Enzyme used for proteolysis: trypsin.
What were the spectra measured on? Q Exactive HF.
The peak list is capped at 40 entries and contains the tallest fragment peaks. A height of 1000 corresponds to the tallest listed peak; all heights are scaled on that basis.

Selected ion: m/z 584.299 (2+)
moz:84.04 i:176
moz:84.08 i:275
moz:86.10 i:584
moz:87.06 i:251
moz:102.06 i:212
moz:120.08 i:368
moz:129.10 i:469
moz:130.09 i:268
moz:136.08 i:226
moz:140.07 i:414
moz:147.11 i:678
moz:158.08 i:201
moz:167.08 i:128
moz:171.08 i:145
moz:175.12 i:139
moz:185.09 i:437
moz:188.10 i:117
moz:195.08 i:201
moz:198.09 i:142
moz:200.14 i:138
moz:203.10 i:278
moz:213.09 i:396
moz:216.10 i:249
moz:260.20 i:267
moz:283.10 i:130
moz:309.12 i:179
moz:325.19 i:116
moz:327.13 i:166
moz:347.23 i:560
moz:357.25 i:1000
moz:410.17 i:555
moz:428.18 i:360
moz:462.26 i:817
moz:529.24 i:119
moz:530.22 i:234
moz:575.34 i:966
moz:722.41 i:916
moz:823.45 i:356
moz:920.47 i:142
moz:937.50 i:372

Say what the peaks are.
mz,ion
147.11,y_1
260.20,y_2
347.23,y_3
462.26,y_4
575.34,y_5
722.41,y_6
823.45,y_7
937.50,y_8
129.10,y_1-H2O
130.09,y_1-NH3
920.47,y_8-NH3
213.09,b_2-H2O
327.13,b_3-H2O
428.18,b_4-H2O
102.06,a_1
203.10,a_2
188.10,int. TN-CO
198.09,int. TN-H2O
216.10,int. TN
84.04,imm(E-H2O)
84.08,imm(K-NH3)
86.10,imm(L/I)
87.06,imm(N)
120.08,imm(F)

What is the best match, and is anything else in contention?
- ETNTFIDSLK (prob. 0.99)

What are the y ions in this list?
y1, y2, y3, y4, y5, y6, y7 and y8.

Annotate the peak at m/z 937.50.
The signal at m/z 937.50 is annotated y_8: the last 8 residues (NTFIDSLK), charge 1+.